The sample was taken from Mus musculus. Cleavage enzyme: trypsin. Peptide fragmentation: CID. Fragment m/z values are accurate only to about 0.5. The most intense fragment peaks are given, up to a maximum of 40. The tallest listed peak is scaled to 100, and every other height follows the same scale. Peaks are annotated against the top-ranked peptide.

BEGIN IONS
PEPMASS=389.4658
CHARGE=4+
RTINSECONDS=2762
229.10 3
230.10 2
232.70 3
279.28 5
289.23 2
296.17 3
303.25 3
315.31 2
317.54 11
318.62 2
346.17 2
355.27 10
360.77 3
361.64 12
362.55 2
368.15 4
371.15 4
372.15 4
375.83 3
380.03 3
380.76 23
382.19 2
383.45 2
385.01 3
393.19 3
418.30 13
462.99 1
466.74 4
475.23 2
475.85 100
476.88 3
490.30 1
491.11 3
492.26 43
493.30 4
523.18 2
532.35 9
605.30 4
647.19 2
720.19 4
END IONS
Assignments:
229.10	y2-NH3
296.17	y5²⁺
317.54	y8³⁺
355.27	y9³⁺
361.64	y6²⁺
393.19	b1
418.30	y7²⁺
475.85	y8²⁺
492.26	b2
493.30	b2 iso1
532.35	y9²⁺
605.30	b3
Proposed sequence: [+229.1629]-YVIDLMHHAAR
Estimated probability: 0.99
Mods: a TMT 6/10/11-plex tag on the N-terminus; Error: +0.1 ppm; Explained intensity: 69%; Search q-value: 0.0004; Observed mass: 1553.834 Da